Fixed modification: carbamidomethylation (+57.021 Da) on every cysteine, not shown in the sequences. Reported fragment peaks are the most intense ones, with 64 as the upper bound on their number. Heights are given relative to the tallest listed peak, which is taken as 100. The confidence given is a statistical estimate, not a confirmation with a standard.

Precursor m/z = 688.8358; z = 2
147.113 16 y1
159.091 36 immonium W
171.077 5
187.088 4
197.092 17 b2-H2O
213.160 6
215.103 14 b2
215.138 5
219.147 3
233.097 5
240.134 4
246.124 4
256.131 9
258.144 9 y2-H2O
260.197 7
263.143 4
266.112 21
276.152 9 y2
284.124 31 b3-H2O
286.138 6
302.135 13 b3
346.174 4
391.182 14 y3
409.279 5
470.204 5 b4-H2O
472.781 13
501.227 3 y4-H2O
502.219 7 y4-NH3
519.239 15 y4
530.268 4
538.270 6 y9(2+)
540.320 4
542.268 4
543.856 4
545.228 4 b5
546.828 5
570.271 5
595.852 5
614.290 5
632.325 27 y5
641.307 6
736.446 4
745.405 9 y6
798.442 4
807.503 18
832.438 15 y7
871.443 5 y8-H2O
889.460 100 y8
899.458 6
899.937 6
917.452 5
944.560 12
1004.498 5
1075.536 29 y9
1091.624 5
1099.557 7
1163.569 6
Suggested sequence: (+42.01)-ATSWGSILQDEK [99%]
Modified residues: acetylation on the N-terminus; Chemical formula: C60H93N15O22; Monoisotopic mass: 1375.6620 Da; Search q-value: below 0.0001; Protein match: Glutathione synthetase (Gss, G3HAP7); Residues: 2-13; Order not shown by the fragments: A1-T2
Likely co-fragmented peptide: ADVFHAYLSLLK (2+), giving 260.197 -> y2; 286.138 -> b3; 917.452 -> b8; 944.560 -> y8; 1091.624 -> y9

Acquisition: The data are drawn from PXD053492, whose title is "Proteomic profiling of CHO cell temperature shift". Taxonomy: Cricetulus griseus. Proteolysis was carried out with trypsin. MS2 spectra: HCD, acquired on Orbitrap Eclipse.